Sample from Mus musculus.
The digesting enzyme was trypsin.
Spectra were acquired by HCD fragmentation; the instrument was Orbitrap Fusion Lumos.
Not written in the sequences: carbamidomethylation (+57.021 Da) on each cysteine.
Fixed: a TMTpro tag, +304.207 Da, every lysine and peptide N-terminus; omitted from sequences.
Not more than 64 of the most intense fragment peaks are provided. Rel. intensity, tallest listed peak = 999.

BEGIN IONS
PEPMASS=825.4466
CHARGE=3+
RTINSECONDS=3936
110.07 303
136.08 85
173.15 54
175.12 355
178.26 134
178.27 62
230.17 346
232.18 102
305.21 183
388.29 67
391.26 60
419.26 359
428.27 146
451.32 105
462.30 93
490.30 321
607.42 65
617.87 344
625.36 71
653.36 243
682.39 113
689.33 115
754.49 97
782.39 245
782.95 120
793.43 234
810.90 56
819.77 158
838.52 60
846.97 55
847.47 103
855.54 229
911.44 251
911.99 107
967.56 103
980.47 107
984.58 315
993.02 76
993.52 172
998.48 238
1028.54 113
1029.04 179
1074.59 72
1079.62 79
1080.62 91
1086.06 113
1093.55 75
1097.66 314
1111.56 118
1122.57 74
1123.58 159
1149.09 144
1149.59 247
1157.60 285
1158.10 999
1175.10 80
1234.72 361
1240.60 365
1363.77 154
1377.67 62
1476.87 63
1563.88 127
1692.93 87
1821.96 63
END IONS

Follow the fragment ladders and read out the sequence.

Neutral precursor mass: 2473.318 Da, from m/z 825.4466 at charge 3+.

The y ladder begins at 19.018 (water plus a proton) and is read from the C-terminus:
y1 175.12: +156.10 = R
y2 607.42: +432.30 = K(+304.21)
y3 754.49: +147.07 = F
y4 855.54: +101.05 = T
y5 984.58: +129.04 = E
y6 1097.66: +113.08 = L/I
y7 1234.72: +137.06 = H
y8 1363.77: +129.05 = E
y10 1563.88: +200.11 = a gap that could be L/I + S, or T + V
y11 1692.93: +129.05 = E
y12 1821.96: +129.03 = E
What remains between the final y ion and the whole peptide (MH+)? 652.37 = a gap that this step does not resolve

The b series is read from the N-terminus and starts from a proton (1.007):
b1 419.26: +418.25 = N with the terminal +304.21
b2 490.30: +71.04 = A
b3 653.36: +163.06 = Y
b5 911.44: +258.08 = perhaps E + E
b6 998.48: +87.04 = S
b7 1111.56: +113.08 = L/I
b8 1240.60: +129.04 = E
b9 1377.67: +137.07 = H

The peptide comes out as NAYEESLEHLETFKR, calculated mass 2473.310 Da. The mass differences alone cannot distinguish L from I.

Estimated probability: 0.99
Ion assignments:
mz,ion
175.12,y1
607.42,y2
754.49,y3
855.54,y4
428.27,y4++
984.58,y5
1097.66,y6
1234.72,y7
617.87,y7++
1363.77,y8
682.39,y8++
1563.88,y10
1692.93,y11
846.97,y11++
1821.96,y12
993.02,y13++
1028.54,y14++
419.26,b1
490.30,b2
653.36,b3
911.44,b5
998.48,b6
1111.56,b7
1240.60,b8
1377.67,b9
689.33,b9++
967.56,y5-NH3
980.47,b6-H2O
1093.55,b7-H2O
391.26,a1
462.30,a2
625.36,a3
819.77,precursor-NH3+++
110.07,immonium H
136.08,immonium Y
305.21,whole tag
847.47,y11++ iso1
993.52,y13++ iso1
1029.04,y14++ iso1